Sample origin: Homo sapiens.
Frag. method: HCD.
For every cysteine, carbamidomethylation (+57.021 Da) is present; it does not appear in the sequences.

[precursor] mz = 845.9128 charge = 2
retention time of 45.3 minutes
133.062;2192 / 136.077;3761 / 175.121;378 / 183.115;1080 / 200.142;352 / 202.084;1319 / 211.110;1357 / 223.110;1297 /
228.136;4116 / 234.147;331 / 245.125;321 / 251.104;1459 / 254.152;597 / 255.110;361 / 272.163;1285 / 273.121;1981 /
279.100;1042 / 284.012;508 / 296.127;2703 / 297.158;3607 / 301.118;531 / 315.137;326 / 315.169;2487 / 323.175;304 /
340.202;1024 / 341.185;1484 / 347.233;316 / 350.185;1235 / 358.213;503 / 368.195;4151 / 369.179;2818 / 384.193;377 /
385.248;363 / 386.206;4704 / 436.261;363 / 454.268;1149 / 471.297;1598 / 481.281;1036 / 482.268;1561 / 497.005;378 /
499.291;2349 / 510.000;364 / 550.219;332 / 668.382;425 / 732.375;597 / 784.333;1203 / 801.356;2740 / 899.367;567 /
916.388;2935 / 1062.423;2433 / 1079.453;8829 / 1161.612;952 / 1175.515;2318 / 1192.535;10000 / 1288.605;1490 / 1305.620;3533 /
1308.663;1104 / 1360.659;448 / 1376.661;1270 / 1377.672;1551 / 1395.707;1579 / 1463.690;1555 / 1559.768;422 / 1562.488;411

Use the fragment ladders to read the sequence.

Precursor (2+) at m/z 845.9128: neutral mass 1689.811 Da.

In the y series, reading runs from the C-terminus and begins at water plus a proton (19.018):
y1 133.062: +114.044 = N
y2 296.127: +163.065 = Y
y(n) 801.356: +505.229 = an unassigned stretch
y(n) 916.388: +115.032 = D
y(n) 1079.453: +163.065 = Y
y(n) 1192.535: +113.082 = L/I
y(n) 1305.620: +113.085 = L/I
y(n) 1376.661: +71.041 = A
y(n) 1463.690: +87.029 = S
The last y ion falls 227.13 short of MH+, which corresponds to a gap (could be A + R, or L/I + N, or Q + V, in either order)

b series, read from the N-terminus, starting from a proton (1.007):
b2 228.136: +227.129 = a gap (could be A + R, or L/I + N, or Q + V, in either order)
b3 315.169: +87.033 = S
b4 386.206: +71.037 = A
b5 499.291: +113.085 = L/I
b(n) 1308.663: +809.372 = an unassigned stretch
b(n) 1395.707: +87.044 = S
What remains between the final b ion and the whole peptide (MH+, less water)? 277.10 = a gap (could be N + Y, in either order)

Between the cleavages of b 1308.663 and y 801.356, by the precursor mass: 418.19 = an unassigned stretch

Reading, N- to C-terminus: <gap 227.129>SALLYD<gap 418.19>SYN (unresolved stretches are given as masses). Leu and Ile weigh the same, so both are written L.

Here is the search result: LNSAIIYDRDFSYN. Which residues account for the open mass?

- LN: calculated 227.127, observed 227.129
- RDF: calculated 418.196, observed 418.19
The peptide's calculated mass is 1689.800 Da.

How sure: 99%
Assignments: 133.06 y1; 136.08 Imm-Y; 200.14 a2; 202.08 int(NS); 211.11 b2-NH3; 223.11 int(SY-CO); 228.14 b2; 251.10 int(SY); 254.15 int(SAI-H2O); 255.11 int(NSA-H2O); 272.16 int(SAI); 273.12 int(NSA); 279.10 y2-NH3; 296.13 y2; 297.16 b3-H2O; 315.17 b3; 358.21 a4; 368.20 b4-H2O; 369.18 b4-NH3; 385.25 int(SAII); 386.21 b4; 471.30 a5; 481.28 b5-H2O; 482.27 b5-NH3; 499.29 b5; 784.33 y6-NH3; 801.36 y6; 899.37 y7-NH3; 916.39 y7; 1062.42 y8-NH3; 1079.45 y8; 1175.52 y9-NH3; 1192.54 y9; 1288.61 y10-NH3; 1305.62 y10; 1308.66 b11; 1376.66 y11; 1377.67 y11 13C; 1395.71 b12; 1463.69 y12